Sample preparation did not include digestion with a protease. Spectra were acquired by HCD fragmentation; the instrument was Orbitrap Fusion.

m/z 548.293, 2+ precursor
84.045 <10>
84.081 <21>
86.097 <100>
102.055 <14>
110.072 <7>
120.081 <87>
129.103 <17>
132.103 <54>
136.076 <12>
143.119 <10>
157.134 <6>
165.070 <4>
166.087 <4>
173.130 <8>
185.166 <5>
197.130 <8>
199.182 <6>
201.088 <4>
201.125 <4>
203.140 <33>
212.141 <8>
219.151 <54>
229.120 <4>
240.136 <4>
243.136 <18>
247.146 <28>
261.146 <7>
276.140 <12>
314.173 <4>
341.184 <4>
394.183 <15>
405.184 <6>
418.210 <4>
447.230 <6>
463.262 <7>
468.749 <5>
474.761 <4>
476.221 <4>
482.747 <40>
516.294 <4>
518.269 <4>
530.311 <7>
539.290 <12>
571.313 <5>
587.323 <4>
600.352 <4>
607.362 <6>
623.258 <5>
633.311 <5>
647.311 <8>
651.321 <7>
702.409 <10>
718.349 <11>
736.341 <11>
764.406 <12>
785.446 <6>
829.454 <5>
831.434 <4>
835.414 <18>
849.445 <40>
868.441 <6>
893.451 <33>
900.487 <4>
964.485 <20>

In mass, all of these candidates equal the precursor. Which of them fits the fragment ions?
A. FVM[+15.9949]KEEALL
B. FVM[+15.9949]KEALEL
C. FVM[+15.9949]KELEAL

C, sequence FVM[+15.9949]KELEAL. b and y ions with a match: 9 for A, 10 for B and 13 for C.

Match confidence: 99%
Fragment ions:
84.045	imm E-H2O
84.081	imm K-NH3
86.097	imm L/I
102.055	imm E
120.081	imm F
132.103	y1+
201.088	int. EA
203.140	y2+
219.151	a2+
243.136	int. EL
247.146	b2+
276.140	int. M[+15.9949]K
314.173	y3-H2O+
394.183	b3+
405.184	int. M[+15.9949]KE
447.230	b7++
474.761	y8++
482.747	b8++
516.294	parent-CH4SO++
518.269	int. M[+15.9949]KEL
539.290	parent-H2O++
587.323	b5-CH4SO+
633.311	b5-H2O+
651.321	b5+
702.409	y6+
764.406	b6+
785.446	y7-CH4SO+
829.454	b7-CH4SO+
831.434	y7-H2O+
849.445	y7+
893.451	b7+
900.487	b8-CH4SO+
964.485	b8+